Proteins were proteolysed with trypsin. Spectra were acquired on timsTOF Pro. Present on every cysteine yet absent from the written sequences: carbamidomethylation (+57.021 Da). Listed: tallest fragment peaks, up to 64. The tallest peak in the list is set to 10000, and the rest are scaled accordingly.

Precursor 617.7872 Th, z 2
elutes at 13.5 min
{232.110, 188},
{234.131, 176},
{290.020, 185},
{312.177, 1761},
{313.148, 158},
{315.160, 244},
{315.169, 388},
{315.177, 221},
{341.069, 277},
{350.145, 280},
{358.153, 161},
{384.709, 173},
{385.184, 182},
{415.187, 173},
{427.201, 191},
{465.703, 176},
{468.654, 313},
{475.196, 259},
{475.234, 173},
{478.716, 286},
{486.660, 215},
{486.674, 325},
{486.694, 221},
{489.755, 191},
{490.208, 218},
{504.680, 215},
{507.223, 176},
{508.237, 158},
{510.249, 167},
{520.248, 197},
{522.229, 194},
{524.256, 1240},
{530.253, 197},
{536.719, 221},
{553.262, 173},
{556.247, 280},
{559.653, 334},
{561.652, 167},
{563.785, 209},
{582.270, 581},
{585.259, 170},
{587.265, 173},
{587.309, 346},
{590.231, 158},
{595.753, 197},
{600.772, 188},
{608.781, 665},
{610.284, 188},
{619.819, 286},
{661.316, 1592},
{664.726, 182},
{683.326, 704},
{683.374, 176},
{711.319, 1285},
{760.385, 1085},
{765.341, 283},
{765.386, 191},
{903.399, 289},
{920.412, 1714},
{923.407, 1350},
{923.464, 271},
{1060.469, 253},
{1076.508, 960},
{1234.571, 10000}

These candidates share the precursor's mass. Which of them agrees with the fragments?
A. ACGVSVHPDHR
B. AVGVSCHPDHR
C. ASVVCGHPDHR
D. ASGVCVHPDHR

D
Looking at matched b and y ions, we get 10 for A, 8 for B, 9 for C and 14 for D.

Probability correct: 0.99
Peak labels: y2 (312.177); b4 (315.169); int HPD (350.145); y3 (427.201); b5 (475.196); y4-NH3 (507.223); y8^2 (510.249); y4 (524.256); y9-NH3^2 (530.253); b6-H2O (556.247); y10^2 (582.270); precursor-H2O^2 (608.781); y5 (661.316); a7 (683.326); b7 (711.319); y6 (760.385); y7-NH3 (903.399); y7 (920.412); b9 (923.407); b10 (1060.469); y9 (1076.508); precursor (1234.571)